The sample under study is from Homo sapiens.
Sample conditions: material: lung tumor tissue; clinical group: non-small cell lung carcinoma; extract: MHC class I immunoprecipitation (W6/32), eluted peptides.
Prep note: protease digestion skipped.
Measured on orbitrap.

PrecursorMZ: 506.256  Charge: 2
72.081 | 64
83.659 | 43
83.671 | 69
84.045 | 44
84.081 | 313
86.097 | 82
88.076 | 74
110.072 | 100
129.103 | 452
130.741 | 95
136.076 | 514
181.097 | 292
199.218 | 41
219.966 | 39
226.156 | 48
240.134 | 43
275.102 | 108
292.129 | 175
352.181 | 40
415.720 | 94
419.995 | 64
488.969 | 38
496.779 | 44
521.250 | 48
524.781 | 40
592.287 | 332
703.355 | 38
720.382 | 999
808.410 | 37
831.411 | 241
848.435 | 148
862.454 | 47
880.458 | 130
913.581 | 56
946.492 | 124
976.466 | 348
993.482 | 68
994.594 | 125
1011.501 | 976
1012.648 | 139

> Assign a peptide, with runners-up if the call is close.
YQKARQSM
Match confidence: very high, 99%

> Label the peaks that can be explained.
84.045 [Q-NH3 immonium]; 84.081 [K-NH3 immonium]; 136.076 [Y immonium]; 275.102 [b(2)-NH3]; 292.129 [b(2)]; 352.181 [y(6)-NH3++]; 415.720 [y(7)-H2O++]; 521.250 [y(4)]; 592.287 [y(5)]; 703.355 [y(6)-NH3]; 720.382 [y(6)]; 831.411 [y(7)-NH3]; 848.435 [y(7)]; 862.454 [b(7)]; 1011.501 [parent]

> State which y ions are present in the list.
y4, y5, y6 and y7.

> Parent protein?
RNA polymerase II elongation factor ELL (ELL, P55199), residues 127 to 134.

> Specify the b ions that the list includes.
b2 and b7.